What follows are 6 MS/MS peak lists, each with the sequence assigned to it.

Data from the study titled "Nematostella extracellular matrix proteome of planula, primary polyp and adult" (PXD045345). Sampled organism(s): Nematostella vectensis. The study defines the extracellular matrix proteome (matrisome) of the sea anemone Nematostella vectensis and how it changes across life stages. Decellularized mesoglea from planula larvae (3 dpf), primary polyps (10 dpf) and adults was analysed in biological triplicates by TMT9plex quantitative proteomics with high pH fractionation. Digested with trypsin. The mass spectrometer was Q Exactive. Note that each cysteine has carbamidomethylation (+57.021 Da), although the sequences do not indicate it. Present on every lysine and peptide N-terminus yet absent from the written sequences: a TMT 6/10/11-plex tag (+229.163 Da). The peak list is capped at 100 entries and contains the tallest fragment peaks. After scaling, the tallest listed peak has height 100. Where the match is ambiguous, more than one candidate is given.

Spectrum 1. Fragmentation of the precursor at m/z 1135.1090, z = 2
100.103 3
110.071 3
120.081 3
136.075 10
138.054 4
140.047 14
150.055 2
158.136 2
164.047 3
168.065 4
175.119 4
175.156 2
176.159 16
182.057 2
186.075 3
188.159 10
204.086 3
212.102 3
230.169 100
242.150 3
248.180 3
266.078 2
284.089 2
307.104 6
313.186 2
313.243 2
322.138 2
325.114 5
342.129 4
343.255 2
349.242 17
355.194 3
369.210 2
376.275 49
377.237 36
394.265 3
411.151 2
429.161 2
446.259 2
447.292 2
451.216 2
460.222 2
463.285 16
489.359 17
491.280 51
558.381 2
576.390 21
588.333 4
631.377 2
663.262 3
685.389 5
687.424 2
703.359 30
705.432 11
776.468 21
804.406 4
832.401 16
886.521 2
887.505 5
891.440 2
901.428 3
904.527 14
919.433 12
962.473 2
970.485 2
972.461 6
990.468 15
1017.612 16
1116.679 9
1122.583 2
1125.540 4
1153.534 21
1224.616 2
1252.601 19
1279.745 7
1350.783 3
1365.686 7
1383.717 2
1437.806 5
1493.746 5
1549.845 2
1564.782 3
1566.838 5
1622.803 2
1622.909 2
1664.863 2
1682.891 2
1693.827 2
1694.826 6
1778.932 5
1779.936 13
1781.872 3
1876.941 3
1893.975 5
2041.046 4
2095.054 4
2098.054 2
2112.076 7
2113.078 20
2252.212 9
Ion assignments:
mz,ion
376.28,y1
489.36,y2
576.39,y3
705.43,y4
776.47,y5
904.53,y6
1017.61,y7
1116.68,y8
1279.75,y9
1350.78,y10
1437.81,y11
1778.93,y14
377.24,b1
491.28,b2
588.33,b3
703.36,b4
832.40,b5
919.43,b6
990.47,b7
1153.53,b8
1252.60,b9
1365.69,b10
1493.75,b11
1564.78,b12
1693.83,b13
558.38,y3-H2O
687.42,y4-H2O
886.52,y6-H2O
887.51,y6-NH3
1664.86,y13-NH3
901.43,b6-H2O
972.46,b7-H2O
349.24,a1
463.29,a2
804.41,a5
891.44,a6
962.47,a7
1125.54,a8
212.10,internal-NP
242.15,internal-LQ
313.19,internal-LQA
322.14,internal-SAY
342.13,internal-PDE
429.16,internal-PDES
663.26,internal-PDESAY
120.08,Imm-F
136.08,Imm-Y
230.17,intact tag
Sequence: FNPDESAYVLQAESLK, 0.99
Mods: only the fixed ones
Monoisotopic mass: 2268.2044 Da
Backbone bonds with an ion: 15 of 15
From protein: Uncharacterized protein (NEMVEDRAFT_v1g225319, A8DV97)

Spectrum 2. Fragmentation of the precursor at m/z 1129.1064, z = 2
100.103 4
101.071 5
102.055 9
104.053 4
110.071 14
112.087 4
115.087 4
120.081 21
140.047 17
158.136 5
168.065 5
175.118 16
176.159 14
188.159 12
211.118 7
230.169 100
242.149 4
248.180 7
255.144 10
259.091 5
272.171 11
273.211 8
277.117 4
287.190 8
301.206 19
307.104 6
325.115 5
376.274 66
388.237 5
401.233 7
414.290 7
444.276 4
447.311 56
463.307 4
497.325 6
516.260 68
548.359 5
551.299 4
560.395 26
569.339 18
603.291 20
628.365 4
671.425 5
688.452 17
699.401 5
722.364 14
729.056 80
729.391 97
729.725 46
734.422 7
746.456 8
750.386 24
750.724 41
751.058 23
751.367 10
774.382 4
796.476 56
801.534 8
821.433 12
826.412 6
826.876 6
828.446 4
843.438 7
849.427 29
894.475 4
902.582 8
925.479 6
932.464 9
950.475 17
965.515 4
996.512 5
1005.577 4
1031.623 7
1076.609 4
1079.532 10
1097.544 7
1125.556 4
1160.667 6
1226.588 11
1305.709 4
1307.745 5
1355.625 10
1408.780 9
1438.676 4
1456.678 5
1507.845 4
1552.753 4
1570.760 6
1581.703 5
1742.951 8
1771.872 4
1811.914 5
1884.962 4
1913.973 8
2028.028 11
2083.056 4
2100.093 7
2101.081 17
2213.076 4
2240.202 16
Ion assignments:
mz,ion
376.27,y1
447.31,y2
560.40,y3
688.45,y4
801.53,y5
902.58,y6
1031.62,y7
1160.67,y8
1307.75,y9
1408.78,y10
1507.85,y11
287.19,b1
401.23,b2
516.26,b3
603.29,b4
849.43,b6
950.48,b7
1097.54,b8
1226.59,b9
1355.63,b10
1456.68,b11
671.43,y4-NH3
932.46,b7-H2O
1079.53,b8-H2O
1438.68,b11-H2O
821.43,a6
101.07,Imm-Q
102.06,Imm-E
120.08,Imm-F
230.17,intact tag
Sequence: GNDSFVTFEETLQIAK, 0.99
Mods: only the fixed ones
Monoisotopic mass: 2256.2044 Da
Backbone bonds with an ion: 15 of 15
From protein: Double-strand break repair protein (NEMVEDRAFT_v1g245550, A7SIW1)

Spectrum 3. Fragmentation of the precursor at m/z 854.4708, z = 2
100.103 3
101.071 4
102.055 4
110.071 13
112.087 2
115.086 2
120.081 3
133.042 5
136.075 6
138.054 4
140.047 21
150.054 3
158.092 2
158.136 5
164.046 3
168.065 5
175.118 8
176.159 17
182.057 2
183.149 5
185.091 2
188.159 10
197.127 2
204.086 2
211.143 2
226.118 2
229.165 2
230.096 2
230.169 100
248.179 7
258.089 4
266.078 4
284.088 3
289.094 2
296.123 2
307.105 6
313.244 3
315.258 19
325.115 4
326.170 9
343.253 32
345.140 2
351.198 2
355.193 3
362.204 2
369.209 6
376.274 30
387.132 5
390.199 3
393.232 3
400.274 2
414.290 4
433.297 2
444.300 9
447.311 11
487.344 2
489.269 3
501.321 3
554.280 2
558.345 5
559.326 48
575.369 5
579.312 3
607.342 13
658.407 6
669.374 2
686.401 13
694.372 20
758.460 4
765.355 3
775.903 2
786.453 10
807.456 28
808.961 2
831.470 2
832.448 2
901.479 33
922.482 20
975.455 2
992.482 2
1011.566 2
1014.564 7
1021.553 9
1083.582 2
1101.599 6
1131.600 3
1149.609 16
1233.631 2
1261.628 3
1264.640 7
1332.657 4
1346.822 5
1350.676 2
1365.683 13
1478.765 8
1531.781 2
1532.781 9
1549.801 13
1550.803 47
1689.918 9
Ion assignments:
mz,ion
376.27,y1
447.31,y2
607.34,y3
694.37,y4
807.46,y5
922.48,y6
1021.55,y7
1149.61,y8
1264.64,y9
1365.68,y10
343.25,b1
444.30,b2
559.33,b3
786.45,b5
901.48,b6
1014.56,b7
1101.60,b8
1261.63,b9
1332.66,b10
1131.60,y8-H2O
669.37,b4-H2O
1083.58,b8-H2O
315.26,a1
758.46,a5
1233.63,a9
345.14,internal-TDQ
101.07,Imm-Q
133.04,Imm-C(cam)
230.17,intact tag
Sequence: LTDQVDLSCAK, 0.99
Mods: only the fixed ones
Monoisotopic mass: 1706.9279 Da
Backbone bonds with an ion: 10 of 10
From protein: uS12 prolyl 3-hydroxylase (NEMVEDRAFT_v1g162587, A7RTS5)

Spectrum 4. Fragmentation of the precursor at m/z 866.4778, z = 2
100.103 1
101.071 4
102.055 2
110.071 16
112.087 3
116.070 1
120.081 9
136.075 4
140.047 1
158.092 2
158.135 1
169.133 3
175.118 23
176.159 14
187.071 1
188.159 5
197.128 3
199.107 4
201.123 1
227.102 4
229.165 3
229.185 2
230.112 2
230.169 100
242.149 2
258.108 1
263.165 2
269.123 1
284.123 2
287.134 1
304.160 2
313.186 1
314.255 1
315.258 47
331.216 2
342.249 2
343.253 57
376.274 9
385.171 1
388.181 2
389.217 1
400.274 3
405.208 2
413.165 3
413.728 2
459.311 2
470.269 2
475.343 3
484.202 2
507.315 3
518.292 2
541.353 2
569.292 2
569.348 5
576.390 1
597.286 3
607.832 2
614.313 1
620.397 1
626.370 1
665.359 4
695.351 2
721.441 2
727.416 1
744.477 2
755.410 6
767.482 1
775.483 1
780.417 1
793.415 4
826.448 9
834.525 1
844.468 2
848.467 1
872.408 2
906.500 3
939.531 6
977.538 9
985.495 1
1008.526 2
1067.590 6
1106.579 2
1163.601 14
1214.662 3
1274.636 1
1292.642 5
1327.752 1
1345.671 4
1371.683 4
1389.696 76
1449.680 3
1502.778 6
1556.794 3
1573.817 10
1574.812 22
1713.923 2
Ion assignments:
mz,ion
175.12,y1
304.16,y2
405.21,y3
518.29,y4
665.36,y5
793.42,y6
906.50,y7
977.54,y8
1106.58,y9
1163.60,y10
1292.64,y11
1389.70,y12
695.35,y12^2
343.25,b1
569.35,b3
626.37,b4
755.41,b5
826.45,b6
939.53,b7
1067.59,b8
1214.66,b9
1327.75,b10
158.09,y1-NH3
287.13,y2-NH3
388.18,y3-NH3
1274.64,y11-H2O
1371.68,y12-H2O
315.26,a1
541.35,a3
727.42,a5
187.07,internal-EG
199.11,internal-PE-CO
227.10,internal-PE
242.15,internal-LQ
258.11,internal-GEA
284.12,internal-PEG
313.19,internal-ALQ
389.22,internal-LQF
413.17,internal-PEGE
484.20,internal-PEGEA
597.29,internal-PEGEAL
101.07,Imm-Q
102.06,Imm-E
112.09,Imm-R-NH3
120.08,Imm-F
230.17,intact tag
Sequence: LPEGEALQFLTER, 0.99
Mods: only the fixed ones
Monoisotopic mass: 1730.9406 Da
Backbone bonds with an ion: 12 of 12
From protein: [Histone H3]-trimethyl-L-lysine(4) demethylase (NEMVEDRAFT_v1g191566, A7SN37)

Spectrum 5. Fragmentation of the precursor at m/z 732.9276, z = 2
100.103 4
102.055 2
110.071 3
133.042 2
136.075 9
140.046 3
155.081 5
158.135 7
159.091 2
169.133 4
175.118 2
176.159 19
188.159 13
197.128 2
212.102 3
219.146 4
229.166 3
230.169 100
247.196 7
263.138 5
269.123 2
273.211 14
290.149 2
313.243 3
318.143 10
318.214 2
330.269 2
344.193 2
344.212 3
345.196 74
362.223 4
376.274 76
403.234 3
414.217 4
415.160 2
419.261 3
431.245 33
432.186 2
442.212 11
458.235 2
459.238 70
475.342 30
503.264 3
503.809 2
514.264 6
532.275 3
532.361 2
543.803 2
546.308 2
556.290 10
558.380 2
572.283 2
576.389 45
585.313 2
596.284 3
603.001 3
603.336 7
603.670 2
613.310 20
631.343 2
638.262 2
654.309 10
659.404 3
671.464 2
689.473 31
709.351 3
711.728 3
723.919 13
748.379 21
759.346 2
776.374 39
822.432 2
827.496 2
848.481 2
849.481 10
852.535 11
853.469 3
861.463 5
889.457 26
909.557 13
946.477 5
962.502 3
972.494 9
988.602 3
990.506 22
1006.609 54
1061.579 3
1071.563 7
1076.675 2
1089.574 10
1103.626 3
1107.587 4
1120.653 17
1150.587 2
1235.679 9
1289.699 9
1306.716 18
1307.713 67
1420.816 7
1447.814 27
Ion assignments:
mz,ion
376.27,y1
475.34,y2
576.39,y3
689.47,y4
852.54,y5
909.56,y6
1006.61,y7
503.81,y7^2
1120.65,y8
345.20,b1
459.24,b2
556.29,b3
613.31,b4
776.37,b5
889.46,b6
990.51,b7
1089.57,b8
558.38,y3-H2O
671.46,y4-H2O
988.60,y7-H2O
1103.63,y8-NH3
442.21,b2-NH3
596.28,b4-NH3
759.35,b5-NH3
972.49,b7-H2O
1071.56,b8-H2O
431.25,a2
585.31,a4
748.38,a5
861.46,a6
1061.58,a8
723.92,p-H2O^2
155.08,internal-PG
212.10,internal-NP
269.12,internal-NPG
318.14,internal-PGY
432.19,internal-NPGY
532.28,internal-PGYLT
631.34,internal-PGYLTV
136.08,Imm-Y
230.17,intact tag
Sequence: DNPGYLTVK, 0.99
Mods: only the fixed ones
Monoisotopic mass: 1463.8390 Da
Backbone bonds with an ion: 8 of 8
From protein: Complement component C3 (NvC3-1, B9X080)

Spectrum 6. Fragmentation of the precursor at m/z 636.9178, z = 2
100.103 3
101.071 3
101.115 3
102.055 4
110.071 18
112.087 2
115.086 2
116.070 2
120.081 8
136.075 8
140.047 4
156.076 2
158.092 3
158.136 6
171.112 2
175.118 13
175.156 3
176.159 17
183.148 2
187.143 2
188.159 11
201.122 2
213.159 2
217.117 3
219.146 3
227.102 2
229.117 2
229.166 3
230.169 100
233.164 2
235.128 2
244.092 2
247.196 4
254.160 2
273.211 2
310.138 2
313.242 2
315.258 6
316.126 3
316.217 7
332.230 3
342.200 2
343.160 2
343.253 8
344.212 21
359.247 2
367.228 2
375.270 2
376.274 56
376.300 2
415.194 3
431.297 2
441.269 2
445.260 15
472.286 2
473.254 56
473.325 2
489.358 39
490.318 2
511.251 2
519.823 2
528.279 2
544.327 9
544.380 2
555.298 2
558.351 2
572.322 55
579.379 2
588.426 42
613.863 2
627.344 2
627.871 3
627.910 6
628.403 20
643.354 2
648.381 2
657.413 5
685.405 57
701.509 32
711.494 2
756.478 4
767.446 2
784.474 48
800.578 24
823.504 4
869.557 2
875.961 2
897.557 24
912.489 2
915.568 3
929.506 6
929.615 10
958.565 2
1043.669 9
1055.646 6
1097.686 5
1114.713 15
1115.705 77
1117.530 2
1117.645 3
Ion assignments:
mz,ion
376.27,y1
489.36,y2
588.43,y3
701.51,y4
800.58,y5
929.62,y6
344.21,b1
473.25,b2
572.32,b3
685.41,b4
784.47,b5
897.56,b6
359.25,y1-NH3
555.30,b3-NH3
767.45,b5-NH3
316.22,a1
445.26,a2
544.33,a3
657.41,a4
756.48,a5
869.56,a6
627.91,p-H2O^2
628.40,p-NH3^2
201.12,internal-EV-CO
213.16,internal-VI
229.12,internal-EV
342.20,internal-EVI
441.27,internal-EVIV
102.06,Imm-E
230.17,intact tag
Sequence: NEVIVIK, 0.99
Mods: only the fixed ones
Monoisotopic mass: 1271.8219 Da
Backbone bonds with an ion: 6 of 6
From protein: Uncharacterized protein (NEMVEDRAFT_v1g213049, A7SJ27)